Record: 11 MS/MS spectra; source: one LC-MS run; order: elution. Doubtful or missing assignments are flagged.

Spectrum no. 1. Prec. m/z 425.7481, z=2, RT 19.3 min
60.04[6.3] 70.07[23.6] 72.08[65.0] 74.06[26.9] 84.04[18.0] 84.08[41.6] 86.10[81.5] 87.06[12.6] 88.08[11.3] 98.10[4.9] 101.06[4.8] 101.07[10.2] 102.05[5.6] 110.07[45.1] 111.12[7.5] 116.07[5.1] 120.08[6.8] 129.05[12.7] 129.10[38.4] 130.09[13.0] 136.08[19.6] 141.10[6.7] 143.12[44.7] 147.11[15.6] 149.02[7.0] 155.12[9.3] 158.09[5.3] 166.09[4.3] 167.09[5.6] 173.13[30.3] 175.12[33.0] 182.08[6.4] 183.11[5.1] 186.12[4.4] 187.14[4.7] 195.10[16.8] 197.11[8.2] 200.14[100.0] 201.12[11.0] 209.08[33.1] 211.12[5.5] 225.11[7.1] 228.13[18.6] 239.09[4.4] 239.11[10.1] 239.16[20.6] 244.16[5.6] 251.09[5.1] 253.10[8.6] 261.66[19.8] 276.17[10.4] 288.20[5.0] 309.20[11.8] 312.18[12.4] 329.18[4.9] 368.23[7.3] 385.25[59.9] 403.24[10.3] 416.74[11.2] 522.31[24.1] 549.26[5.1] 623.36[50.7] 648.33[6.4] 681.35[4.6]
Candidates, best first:
1. (cam)-GLTHPIR, medium
Precursor neutral mass: 849.482 Da
Labelled peaks:
70.07 → imm(P)
74.06 → imm(T)
86.10 → imm(L/I)
87.06 → a1
110.07 → imm(H)
158.09 → y1-NH3
175.12 → y1
200.14 → a2
211.12 → internal-TH-CO
228.13 → b2
239.11 → internal-TH
261.66 → y4²⁺
288.20 → y2
312.18 → y5²⁺
329.18 → b3
368.23 → y3-NH3
385.25 → y3
416.74 → precursor-H2O²⁺
522.31 → y4
623.36 → y5

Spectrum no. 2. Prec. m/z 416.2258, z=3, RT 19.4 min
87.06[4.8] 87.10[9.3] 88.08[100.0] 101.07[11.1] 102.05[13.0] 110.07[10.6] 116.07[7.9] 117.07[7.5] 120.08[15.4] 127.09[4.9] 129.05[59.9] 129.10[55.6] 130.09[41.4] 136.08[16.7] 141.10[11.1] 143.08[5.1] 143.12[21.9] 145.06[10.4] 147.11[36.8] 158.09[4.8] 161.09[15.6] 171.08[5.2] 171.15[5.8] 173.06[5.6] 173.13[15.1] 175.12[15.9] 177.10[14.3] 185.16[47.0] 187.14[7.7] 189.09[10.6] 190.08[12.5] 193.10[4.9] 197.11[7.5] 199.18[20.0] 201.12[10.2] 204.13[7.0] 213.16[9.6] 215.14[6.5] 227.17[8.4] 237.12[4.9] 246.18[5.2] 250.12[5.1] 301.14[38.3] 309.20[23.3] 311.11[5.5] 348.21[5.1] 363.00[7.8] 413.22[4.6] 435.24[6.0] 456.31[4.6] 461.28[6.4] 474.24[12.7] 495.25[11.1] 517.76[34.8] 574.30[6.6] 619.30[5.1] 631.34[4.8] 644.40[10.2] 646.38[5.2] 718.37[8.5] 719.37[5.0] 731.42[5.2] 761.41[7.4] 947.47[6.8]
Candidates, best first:
1. VLSGEDK(cam)SNIK, low
2. VLSGED(cam)KSNIK, very low
Precursor neutral mass: 1245.656 Da
Labelled peaks under the best match:
87.06 → imm(N)
102.05 → imm(E)
129.10 → y1-H2O
130.09 → y1-NH3
147.11 → y1
185.16 → a2
213.16 → b2
474.24 → y8²⁺
517.76 → y9²⁺
574.30 → y10²⁺
646.38 → y5
761.41 → y6
947.47 → y8

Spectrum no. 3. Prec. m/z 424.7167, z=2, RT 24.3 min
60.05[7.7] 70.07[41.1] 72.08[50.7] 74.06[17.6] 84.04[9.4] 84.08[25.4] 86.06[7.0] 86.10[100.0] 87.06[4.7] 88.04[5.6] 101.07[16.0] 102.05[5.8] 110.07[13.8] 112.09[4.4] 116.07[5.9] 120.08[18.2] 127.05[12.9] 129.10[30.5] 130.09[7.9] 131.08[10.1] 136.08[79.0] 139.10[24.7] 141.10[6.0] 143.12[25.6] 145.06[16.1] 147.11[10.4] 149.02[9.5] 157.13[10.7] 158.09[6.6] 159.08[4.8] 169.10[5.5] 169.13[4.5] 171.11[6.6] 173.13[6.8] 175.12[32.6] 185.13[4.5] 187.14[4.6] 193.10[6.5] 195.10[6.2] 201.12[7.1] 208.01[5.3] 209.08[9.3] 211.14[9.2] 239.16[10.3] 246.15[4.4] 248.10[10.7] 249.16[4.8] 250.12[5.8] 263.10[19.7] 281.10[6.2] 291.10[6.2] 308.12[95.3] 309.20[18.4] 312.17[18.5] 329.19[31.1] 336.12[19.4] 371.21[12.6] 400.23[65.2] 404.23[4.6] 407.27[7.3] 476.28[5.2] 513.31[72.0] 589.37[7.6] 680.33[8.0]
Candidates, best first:
1. (cam)-DYIAPGR, very low
Precursor neutral mass: 847.419 Da
Labelled peaks:
70.07 → imm(P)
86.10 → imm(L/I)
88.04 → imm(D)
112.09 → imm(R-NH3)
136.08 → imm(Y)
141.10 → internal-AP-CO
145.06 → a1
157.13 → internal-IA-CO
158.09 → y1-NH3
169.10 → internal-AP
175.12 → y1
185.13 → internal-IA
308.12 → a2
312.17 → y3-NH3
329.19 → y3
336.12 → b2
400.23 → y4
513.31 → y5

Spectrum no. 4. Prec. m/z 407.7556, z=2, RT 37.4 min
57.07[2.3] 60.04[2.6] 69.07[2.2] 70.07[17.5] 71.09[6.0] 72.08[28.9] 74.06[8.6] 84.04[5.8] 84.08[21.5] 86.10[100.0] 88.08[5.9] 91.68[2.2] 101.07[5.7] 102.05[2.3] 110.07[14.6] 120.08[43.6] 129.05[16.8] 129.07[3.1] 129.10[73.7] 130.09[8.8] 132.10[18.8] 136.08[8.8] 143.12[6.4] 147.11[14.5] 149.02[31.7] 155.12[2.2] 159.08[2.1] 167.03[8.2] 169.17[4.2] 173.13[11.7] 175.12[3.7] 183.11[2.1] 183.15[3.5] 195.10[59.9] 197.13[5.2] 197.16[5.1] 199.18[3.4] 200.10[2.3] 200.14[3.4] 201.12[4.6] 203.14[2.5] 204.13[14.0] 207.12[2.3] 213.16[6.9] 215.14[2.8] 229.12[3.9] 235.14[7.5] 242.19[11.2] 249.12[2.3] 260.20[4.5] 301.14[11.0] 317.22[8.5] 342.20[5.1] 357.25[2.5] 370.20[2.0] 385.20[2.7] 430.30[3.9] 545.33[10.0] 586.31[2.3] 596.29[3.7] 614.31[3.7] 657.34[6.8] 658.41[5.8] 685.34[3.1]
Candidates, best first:
1. (cam)-VLDILGK, medium
Precursor neutral mass: 813.497 Da
Labelled peaks:
72.08 → imm(V)
84.08 → imm(K-NH3)
86.10 → imm(L/I)
129.10 → a1
130.09 → y1-NH3
147.11 → y1
201.12 → internal-LD-CO
204.13 → y2
229.12 → internal-LD
242.19 → a2
317.22 → y3
342.20 → internal-LDI
385.20 → b3
430.30 → y4
545.33 → y5
658.41 → y6

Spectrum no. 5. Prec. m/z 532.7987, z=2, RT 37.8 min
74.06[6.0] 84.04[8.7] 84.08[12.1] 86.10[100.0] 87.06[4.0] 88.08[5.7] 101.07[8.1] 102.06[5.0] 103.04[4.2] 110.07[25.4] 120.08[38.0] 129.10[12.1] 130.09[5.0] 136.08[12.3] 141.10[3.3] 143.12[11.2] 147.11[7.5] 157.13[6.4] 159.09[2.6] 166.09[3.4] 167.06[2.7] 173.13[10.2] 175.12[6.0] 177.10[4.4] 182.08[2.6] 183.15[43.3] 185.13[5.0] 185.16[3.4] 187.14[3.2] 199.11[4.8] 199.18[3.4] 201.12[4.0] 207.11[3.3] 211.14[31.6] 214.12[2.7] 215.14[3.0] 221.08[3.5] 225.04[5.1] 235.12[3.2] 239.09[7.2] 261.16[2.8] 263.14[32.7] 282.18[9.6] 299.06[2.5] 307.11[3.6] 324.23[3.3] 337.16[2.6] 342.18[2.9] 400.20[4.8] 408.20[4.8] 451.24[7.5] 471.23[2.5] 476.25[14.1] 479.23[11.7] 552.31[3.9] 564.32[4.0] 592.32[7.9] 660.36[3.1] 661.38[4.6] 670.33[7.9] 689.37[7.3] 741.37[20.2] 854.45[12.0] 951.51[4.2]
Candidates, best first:
1. LPLAAQAHPF, high
Modifications: none | Precursor neutral mass: 1063.583 Da
Labelled peaks:
84.04 → imm(Q-NH3)
86.10 → imm(L/I)
101.07 → imm(Q)
110.07 → imm(H)
120.08 → imm(F)
157.13 → internal-LA-CO
166.09 → y1
183.15 → a2
185.13 → internal-LA
211.14 → b2
235.12 → internal-HP
263.14 → y2
282.18 → internal-PLA
324.23 → b3
337.16 → internal-QAH
342.18 → internal-AAQA
400.20 → y3
408.20 → internal-AQAH
471.23 → y4
476.25 → y9²⁺
552.31 → internal-PLAAQA
670.33 → y6
741.37 → y7
854.45 → y8
951.51 → y9

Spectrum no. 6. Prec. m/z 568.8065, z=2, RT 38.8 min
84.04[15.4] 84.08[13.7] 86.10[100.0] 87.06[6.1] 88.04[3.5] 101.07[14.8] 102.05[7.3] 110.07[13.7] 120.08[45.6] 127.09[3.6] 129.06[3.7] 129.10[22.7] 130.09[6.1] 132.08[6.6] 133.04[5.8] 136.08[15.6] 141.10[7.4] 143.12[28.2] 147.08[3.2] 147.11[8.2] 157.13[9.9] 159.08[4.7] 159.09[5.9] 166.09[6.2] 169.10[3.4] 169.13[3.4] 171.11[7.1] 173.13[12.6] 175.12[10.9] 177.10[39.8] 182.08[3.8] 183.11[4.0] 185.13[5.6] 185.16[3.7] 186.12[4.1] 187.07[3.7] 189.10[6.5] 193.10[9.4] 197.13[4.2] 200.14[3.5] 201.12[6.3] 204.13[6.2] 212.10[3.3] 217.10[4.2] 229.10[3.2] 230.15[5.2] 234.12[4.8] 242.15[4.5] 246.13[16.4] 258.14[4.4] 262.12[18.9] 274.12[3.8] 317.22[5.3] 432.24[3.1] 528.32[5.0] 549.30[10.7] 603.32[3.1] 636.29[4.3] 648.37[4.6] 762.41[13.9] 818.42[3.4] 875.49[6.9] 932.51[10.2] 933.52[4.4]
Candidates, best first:
1. (cam)-FGLNVSSISR, medium
Precursor neutral mass: 1135.598 Da
Labelled peaks:
86.10 → imm(L/I)
87.06 → imm(N)
120.08 → imm(F)
143.12 → internal-GL-CO
171.11 → internal-GL
173.13 → internal-SI-CO
175.12 → y1
177.10 → a1
183.11 → internal-SI-H2O
201.12 → internal-SI
234.12 → a2
262.12 → b2
549.30 → y5
648.37 → y6
762.41 → y7
875.49 → y8
932.51 → y9

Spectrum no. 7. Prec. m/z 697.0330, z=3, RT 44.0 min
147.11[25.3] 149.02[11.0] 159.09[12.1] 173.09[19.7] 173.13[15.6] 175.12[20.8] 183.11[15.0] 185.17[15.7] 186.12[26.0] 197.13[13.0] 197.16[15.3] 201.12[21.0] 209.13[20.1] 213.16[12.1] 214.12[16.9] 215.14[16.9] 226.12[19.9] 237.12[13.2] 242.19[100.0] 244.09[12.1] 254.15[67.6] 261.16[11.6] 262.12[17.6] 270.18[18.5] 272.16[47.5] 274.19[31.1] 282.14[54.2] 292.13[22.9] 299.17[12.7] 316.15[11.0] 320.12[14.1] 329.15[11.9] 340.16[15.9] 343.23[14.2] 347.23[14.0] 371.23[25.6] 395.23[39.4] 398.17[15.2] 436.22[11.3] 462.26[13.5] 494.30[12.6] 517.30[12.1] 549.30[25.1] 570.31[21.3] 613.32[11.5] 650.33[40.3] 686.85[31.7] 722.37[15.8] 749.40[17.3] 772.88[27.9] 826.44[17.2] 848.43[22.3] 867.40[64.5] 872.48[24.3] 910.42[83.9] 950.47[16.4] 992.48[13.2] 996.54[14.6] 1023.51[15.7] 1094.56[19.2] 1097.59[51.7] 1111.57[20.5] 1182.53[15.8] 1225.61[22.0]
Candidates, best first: unknown
Precursor neutral mass: 2088.077 Da

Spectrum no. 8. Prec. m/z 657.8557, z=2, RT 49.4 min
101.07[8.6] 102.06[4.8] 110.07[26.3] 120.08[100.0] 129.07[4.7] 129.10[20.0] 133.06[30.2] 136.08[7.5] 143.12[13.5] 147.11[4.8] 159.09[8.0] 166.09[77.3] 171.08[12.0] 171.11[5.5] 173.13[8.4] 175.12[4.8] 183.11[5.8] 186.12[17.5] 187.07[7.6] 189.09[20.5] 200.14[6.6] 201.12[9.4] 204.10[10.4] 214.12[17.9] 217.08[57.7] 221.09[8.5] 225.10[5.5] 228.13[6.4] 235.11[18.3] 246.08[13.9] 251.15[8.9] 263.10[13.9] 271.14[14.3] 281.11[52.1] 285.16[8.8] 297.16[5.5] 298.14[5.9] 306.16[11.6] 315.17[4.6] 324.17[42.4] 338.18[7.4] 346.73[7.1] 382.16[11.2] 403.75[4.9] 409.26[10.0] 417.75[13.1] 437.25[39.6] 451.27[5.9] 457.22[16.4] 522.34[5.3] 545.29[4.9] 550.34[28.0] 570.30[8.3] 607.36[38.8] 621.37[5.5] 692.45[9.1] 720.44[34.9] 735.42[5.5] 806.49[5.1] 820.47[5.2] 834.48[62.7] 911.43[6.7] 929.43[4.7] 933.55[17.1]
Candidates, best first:
1. VSHLLGINVTDF, high
Modifications: none | Precursor neutral mass: 1313.697 Da
Labelled peaks:
110.07 → imm(H)
120.08 → imm(F)
143.12 → internal-LG-CO
166.09 → y1
171.11 → internal-LG
173.13 → internal-VT-CO
183.11 → internal-VT-H2O
186.12 → internal-NV-CO
189.09 → internal-TD-CO
200.14 → internal-IN-CO
201.12 → internal-VT
214.12 → internal-NV
217.08 → internal-TD
225.10 → internal-SH
228.13 → internal-IN
251.15 → internal-HL
263.10 → y2-H2O
281.11 → y2
285.16 → internal-GIN
297.16 → internal-NVT-H2O
306.16 → b3-H2O
315.17 → internal-NVT
324.17 → b3
338.18 → internal-SHL
382.16 → y3
409.26 → a4
417.75 → b8²⁺
437.25 → b4
451.27 → internal-SHLL
522.34 → a5
550.34 → b5
607.36 → b6
692.45 → a7
720.44 → b7
806.49 → a8
834.48 → b8
933.55 → b9

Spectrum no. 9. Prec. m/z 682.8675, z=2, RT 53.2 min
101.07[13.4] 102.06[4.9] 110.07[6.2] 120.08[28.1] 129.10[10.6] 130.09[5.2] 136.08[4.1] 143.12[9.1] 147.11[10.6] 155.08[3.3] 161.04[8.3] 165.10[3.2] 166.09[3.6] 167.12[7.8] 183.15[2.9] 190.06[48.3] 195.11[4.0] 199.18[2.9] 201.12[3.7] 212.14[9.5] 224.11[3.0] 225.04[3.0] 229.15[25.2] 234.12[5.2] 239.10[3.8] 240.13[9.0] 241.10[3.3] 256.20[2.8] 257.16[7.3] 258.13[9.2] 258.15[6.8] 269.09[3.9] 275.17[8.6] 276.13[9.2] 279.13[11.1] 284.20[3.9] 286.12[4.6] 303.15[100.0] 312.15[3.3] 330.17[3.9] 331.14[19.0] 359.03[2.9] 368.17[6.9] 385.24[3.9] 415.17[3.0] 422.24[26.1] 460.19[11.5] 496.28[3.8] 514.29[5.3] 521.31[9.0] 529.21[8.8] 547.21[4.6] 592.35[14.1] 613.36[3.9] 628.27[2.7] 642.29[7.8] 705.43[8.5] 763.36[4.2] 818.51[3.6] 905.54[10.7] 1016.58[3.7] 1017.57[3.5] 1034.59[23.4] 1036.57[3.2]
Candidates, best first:
1. (cam)-C(cam)IESLIAVFQK, medium
Precursor neutral mass: 1363.720 Da
Labelled peaks:
101.07 → imm(Q)
102.06 → imm(E)
120.08 → imm(F)
129.10 → y1-H2O
130.09 → y1-NH3
147.11 → y1
190.06 → a1
201.12 → internal-SL
257.16 → y2-H2O
258.15 → y2-NH3
275.17 → y2
276.13 → internal-FQ
284.20 → internal-IAV
303.15 → a2
312.15 → internal-IES-H2O
330.17 → internal-IES
331.14 → b2
385.24 → internal-SLIA
422.24 → y3
460.19 → b3
521.31 → y4
529.21 → b4-H2O
547.21 → b4
592.35 → y5
642.29 → b5-H2O
705.43 → y6
818.51 → y7
905.54 → y8
1016.58 → y9-H2O
1034.59 → y9

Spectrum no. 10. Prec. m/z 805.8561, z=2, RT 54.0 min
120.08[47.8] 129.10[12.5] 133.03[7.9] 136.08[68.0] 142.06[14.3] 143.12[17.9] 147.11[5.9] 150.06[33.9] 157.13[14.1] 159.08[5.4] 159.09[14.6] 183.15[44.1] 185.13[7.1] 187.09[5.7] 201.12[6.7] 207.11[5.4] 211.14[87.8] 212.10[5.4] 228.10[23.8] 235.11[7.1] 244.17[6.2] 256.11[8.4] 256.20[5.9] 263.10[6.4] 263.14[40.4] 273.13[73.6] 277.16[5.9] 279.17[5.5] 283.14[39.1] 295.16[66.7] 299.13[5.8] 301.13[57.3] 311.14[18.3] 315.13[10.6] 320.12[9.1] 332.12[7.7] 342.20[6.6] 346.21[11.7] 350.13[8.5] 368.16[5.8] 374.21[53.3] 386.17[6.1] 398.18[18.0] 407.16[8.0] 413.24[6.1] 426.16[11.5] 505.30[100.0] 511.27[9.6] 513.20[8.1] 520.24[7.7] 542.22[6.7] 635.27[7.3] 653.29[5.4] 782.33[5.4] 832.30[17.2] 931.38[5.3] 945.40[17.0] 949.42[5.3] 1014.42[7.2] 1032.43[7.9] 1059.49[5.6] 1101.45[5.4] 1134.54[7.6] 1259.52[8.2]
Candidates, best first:
1. YFDSFGDLSSASAIM, high
Modifications: none | Precursor neutral mass: 1609.698 Da
Labelled peaks:
120.08 → imm(F)
136.08 → imm(Y)
150.06 → y1
263.14 → y2
283.14 → a2
311.14 → b2
320.12 → internal-FGD
332.12 → internal-FDS-H2O
350.13 → internal-FDS
407.16 → internal-DSFG
426.16 → b3
513.20 → b4
945.40 → b8
1014.42 → b9-H2O
1032.43 → b9
1101.45 → b10-H2O
1259.52 → b12-H2O

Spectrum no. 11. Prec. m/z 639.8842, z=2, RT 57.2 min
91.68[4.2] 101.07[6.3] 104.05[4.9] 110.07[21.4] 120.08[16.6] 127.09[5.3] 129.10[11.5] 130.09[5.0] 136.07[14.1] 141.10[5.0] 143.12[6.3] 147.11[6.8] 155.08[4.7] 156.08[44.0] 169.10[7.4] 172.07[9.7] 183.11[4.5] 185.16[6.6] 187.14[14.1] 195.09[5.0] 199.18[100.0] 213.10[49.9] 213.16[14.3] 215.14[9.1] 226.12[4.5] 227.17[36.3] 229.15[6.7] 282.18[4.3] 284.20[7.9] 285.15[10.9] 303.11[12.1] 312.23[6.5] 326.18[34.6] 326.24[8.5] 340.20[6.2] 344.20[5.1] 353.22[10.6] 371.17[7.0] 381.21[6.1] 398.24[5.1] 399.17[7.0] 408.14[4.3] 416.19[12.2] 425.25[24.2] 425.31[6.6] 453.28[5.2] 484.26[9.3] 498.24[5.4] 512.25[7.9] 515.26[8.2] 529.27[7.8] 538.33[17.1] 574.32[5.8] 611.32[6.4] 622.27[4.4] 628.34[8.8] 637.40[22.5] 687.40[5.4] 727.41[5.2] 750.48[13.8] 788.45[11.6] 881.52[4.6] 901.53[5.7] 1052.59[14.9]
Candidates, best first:
1. LLGNMIVIVLGH, high
Modifications: none | Precursor neutral mass: 1277.754 Da
Labelled peaks:
104.05 → imm(M)
110.07 → imm(H)
156.08 → y1
172.07 → internal-GN
185.16 → internal-IV-CO
195.09 → y2-H2O
199.18 → a2
213.10 → y2
213.16 → internal-IV
227.17 → b2
284.20 → b3
285.15 → internal-LGN
303.11 → internal-GNM
312.23 → internal-VIV
326.18 → y3
326.24 → internal-IVI
344.20 → internal-MIV
381.21 → b4-NH3
398.24 → b4
416.19 → internal-LGNM
425.25 → y4
425.31 → internal-IVIV
512.25 → b5-NH3
529.27 → b5
538.33 → y5
637.40 → y6
750.48 → y7
881.52 → y8
1052.59 → y10

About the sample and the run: Runs compare knockout and wild-type samples across two acquisition batches. The later batch pairs liver and lung samples from individual knockout and wild-type animals; the earlier batch splits samples into H and L groups. Proteins were digested with trypsin. For these spectra the fragmentation method was HCD.